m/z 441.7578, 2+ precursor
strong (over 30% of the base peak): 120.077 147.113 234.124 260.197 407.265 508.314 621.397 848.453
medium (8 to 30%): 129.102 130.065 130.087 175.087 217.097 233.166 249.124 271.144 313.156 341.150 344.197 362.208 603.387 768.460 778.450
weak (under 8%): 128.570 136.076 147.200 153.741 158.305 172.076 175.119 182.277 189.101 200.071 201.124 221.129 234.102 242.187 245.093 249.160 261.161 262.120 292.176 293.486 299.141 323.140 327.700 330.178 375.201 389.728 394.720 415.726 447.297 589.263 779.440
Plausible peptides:
1) NFLTFLK | near certain
Modifications: none
Molecular formula: C44H67N9O10
Precursor error: -0.0 ppm
Matched intensity: 62%
Backbone bonds with an ion: 6 of 6
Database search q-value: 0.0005
Taxon: Plasmodium falciparum
Precursor neutral mass: 881.501 Da
Residues the ladder does not order: none
Fragment matches: 129.10 -> y1-H2O; 130.09 -> y1-NH3; 147.11 -> y1; 221.13 -> internal TF-CO; 233.17 -> internal FL-CO; 234.12 -> a2; 242.19 -> y2-H2O; 245.09 -> b2-NH3; 249.12 -> internal TF; 260.20 -> y2; 261.16 -> internal FL; 262.12 -> b2; 344.20 -> internal FLT-H2O; 362.21 -> internal FLT; 375.20 -> b3; 407.27 -> y3; 508.31 -> y4; 603.39 -> y5-H2O; 621.40 -> y5; 768.46 -> y6

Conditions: Material from Plasmodium falciparum 3D7 was analysed. Sample conditions: strain: 3D7; material: schizont-stage parasites (saponin-lysed infected erythrocytes); treatment: vehicle (DMSO); time: 11 hours labelling, 34 to 45 hours post-invasion; medium: RPMI 1640 with Albumax II; extract: YnMyr-labelled proteins, neutravidin enriched. Proteins were proteolysed with trypsin. The measurements were made on Q Exactive.